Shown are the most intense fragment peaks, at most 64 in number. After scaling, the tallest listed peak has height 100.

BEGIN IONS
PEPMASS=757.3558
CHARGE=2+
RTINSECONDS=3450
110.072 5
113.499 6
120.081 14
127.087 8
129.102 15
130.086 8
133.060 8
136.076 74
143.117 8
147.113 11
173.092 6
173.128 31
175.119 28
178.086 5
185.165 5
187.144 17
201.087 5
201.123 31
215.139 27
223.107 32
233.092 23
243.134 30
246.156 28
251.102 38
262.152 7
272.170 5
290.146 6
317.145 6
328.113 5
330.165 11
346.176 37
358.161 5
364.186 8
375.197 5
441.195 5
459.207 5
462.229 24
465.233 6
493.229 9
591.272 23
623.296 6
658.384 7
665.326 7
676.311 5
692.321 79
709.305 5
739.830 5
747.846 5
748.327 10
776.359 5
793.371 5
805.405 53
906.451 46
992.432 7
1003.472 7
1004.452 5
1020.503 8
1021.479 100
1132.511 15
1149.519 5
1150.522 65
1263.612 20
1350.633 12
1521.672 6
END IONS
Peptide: YSLEN[Deamidated]TLTESEAR, 0.99
Modifications: deamidation on N5
Molecular formula: C63H100N16O27
Monoisotopic mass: 1512.6944 Da
Precursor error: +1.8 ppm
Taxon: Homo sapiens
Precursor neutral mass: 1512.697 Da
Stretches of unproven order: none
Ion assignments: 175.119 = y1; 246.156 = y2; 375.197 = y3; 462.229 = y4; 591.272 = y5; 692.321 = y6; 805.405 = y7; 906.451 = y8; 1021.479 = y9; 1150.522 = y10; 1263.612 = y11; 1350.633 = y12; 251.102 = b2; 364.186 = b3; 493.229 = b4; 709.305 = b6; 1003.472 = y9-H2O; 1004.452 = y9-NH3; 1132.511 = y10-H2O; 623.296 = y11-H2O++; 233.092 = b2-H2O; 346.176 = b3-H2O; 223.107 = a2; 465.233 = a4; 173.092 = internal EA-CO; 173.128 = internal SL-CO; 187.144 = internal TL-CO; 201.087 = internal EA; 201.123 = internal SL; 215.139 = internal TL; 243.134 = internal LE; 330.165 = internal SLE; 358.161 = internal LEN[Deamidated]; 459.207 = internal LEN[Deamidated]T; 136.076 = immonium Y

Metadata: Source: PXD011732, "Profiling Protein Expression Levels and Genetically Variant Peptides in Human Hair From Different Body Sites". Origin (species): Homo sapiens. Protease for the digest: trypsin. Mass spectrometer: Q Exactive. Fragmentation method: HCD.